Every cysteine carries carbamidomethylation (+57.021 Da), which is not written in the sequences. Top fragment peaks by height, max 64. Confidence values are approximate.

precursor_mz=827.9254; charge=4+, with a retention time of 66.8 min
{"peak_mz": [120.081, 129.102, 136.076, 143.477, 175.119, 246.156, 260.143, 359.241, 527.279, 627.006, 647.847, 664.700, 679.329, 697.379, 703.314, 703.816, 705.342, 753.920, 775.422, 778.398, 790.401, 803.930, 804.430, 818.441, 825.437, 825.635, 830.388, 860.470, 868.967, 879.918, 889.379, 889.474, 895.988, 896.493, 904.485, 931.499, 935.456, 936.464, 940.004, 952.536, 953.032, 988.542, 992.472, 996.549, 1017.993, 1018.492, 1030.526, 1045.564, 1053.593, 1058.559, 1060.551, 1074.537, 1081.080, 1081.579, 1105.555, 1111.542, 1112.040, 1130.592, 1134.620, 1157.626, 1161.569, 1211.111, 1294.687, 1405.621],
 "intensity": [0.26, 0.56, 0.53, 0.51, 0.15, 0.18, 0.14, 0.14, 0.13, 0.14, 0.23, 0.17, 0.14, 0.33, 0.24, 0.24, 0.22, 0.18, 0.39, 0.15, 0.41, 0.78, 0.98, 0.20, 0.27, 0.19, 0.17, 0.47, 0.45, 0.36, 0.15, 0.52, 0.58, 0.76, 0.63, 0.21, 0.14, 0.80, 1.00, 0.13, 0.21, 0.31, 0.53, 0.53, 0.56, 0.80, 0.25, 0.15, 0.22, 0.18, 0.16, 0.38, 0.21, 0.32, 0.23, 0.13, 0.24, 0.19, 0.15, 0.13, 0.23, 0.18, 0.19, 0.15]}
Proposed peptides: not identified
Neutral mass: 3307.672 Da

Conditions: The biological material was derived from Caenorhabditis elegans. Sample conditions: treatment: BS3 cross-linking; dose: 0.5 mM BS3; extract: in-gel trypsin digest of cross-linked bands. Proteolysis: trypsin. Spectrometer: Orbitrap Ascend.